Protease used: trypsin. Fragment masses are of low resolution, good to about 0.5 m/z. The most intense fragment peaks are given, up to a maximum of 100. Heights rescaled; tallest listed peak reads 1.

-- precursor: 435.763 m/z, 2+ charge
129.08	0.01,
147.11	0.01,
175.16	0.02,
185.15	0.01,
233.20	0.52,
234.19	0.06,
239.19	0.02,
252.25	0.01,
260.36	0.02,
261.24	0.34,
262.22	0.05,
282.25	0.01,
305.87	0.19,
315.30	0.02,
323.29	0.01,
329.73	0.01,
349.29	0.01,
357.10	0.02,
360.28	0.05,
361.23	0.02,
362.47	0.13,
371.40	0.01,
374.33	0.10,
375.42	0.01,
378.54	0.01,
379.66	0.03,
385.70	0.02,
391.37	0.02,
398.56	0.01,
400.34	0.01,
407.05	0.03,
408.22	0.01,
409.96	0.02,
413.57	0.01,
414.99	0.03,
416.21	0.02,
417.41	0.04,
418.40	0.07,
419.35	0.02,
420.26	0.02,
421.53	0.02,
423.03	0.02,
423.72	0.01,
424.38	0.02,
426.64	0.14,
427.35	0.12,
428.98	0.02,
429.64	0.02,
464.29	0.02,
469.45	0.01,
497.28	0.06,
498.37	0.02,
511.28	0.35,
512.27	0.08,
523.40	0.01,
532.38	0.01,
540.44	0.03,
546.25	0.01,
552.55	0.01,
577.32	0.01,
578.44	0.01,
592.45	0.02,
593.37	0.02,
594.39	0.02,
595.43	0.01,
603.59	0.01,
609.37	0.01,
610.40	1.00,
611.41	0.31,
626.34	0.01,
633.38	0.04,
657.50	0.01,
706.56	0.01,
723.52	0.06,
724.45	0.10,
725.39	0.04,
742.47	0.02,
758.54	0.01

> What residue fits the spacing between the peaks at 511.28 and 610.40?
The difference is 99.12, which corresponds to valine (V), residue mass 99.07.

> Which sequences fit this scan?
  FLVHNIK, 0.99

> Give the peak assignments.
y(2) (260.36), y(3) (374.33), y(4) (511.28), y(5) (610.40), y(5)²⁺ (305.87), y(6) (723.52), y(6)²⁺ (362.47), b(2) (261.24), b(3) (360.28), b(4) (497.28), b(6) (724.45), a(2) (233.20), parent-H2O²⁺ (426.64), y(3) 13C (375.42), b(4) 13C (498.37), y(4) 13C (512.27), b(6) 13C (725.39)